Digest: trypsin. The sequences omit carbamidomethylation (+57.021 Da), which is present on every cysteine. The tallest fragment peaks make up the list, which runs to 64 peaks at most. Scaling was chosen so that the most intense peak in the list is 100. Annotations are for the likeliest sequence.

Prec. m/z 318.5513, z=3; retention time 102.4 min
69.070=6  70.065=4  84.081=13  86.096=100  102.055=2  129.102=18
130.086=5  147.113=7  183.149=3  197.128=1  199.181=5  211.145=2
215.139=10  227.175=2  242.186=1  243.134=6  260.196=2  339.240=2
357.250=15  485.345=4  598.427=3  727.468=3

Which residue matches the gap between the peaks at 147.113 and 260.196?
Delta = 113.083; match: leucine or isoleucine (L/I) (residue mass 113.084).

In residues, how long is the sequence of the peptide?
8 amino acid residues.

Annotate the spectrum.
147.113 y1 +K, 260.196 y2 +L, 357.250 y3 +P, 485.345 y4 +K, 598.427 y5 +I, 727.468 y6 +E, 227.175 b2 +IL, 129.102 y1-H2O, 130.086 y1-NH3, 242.186 y2-H2O, 339.240 y3-H2O, 199.181 a2, 183.149 internal-PL-CO, 211.145 internal-PL, 215.139 internal-LE-CO, 243.134 internal-LE, 70.065 imm(P), 84.081 imm(K-NH3), 86.096 imm(L/I), 102.055 imm(E)

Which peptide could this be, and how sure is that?
ILEIKPLK - confident, 99%

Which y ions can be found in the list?
y1, y2, y3, y4, y5 and y6.

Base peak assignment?
The peak at m/z 86.096 is the ion imm(L/I), which here means the immonium ion of leucine or isoleucine.